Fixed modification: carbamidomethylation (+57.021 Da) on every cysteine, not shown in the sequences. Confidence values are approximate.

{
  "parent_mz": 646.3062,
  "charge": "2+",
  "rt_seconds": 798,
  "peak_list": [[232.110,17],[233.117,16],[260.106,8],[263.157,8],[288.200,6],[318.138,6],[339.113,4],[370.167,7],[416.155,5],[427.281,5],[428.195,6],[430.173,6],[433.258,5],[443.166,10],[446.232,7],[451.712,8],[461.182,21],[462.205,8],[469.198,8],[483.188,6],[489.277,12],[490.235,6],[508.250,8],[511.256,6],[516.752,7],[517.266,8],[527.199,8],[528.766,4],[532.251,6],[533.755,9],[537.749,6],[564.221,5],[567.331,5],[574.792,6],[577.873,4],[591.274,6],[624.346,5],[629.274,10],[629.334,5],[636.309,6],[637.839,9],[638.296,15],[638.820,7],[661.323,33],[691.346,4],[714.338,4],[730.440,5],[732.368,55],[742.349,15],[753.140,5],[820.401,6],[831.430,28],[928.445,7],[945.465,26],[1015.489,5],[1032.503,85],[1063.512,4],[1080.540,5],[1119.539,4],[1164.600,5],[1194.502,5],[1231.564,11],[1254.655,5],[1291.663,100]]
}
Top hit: CVSNVAGDGEKR
Assignment confidence: 0.99
Chemical formula: C50H86N18O20S | Calculated mass: 1290.5986 Da | Matched intensity: 43% | Bond coverage: 6 of 11 | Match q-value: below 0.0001 | Protein match: Isoleucine--tRNA ligase (ileS, Q8XA49)
Peak identities: 489.277 y(4)+ | 661.323 y(6)+ | 732.368 y(7)+ | 831.430 y(8)+ | 945.465 y(9)+ | 1032.503 y(10)+ | 516.752 y(10)++ | 260.106 b(2)+ | 461.182 b(4)+ | 928.445 y(9)-NH3+ | 1015.489 y(10)-NH3+ | 508.250 y(10)-NH3++ | 443.166 b(4)-H2O+ | 232.110 a(2)+

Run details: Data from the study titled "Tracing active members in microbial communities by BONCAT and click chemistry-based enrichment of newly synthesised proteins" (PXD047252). The study's record names Saccharomyces cerevisiae and Escherichia coli str. K-12 substr. W3110. The study develops a workflow to enrich newly synthesised proteins labelled by BONCAT (azidohomoalanine) using click chemistry and streptavidin affinity capture for metaproteomics. It was tested on a mixture of AHA-labelled E. coli shifted from glucose to lactose and unlabelled yeast. It was then applied to a laboratory biogas reactor community shifted from glucose to ethanol. Recorded for this sample: extract: newly synthesised protein eluate (amino acid-blocked streptavidin beads). Digestion enzyme: trypsin. Spectrometer: Bruker Daltonics timsTOF series.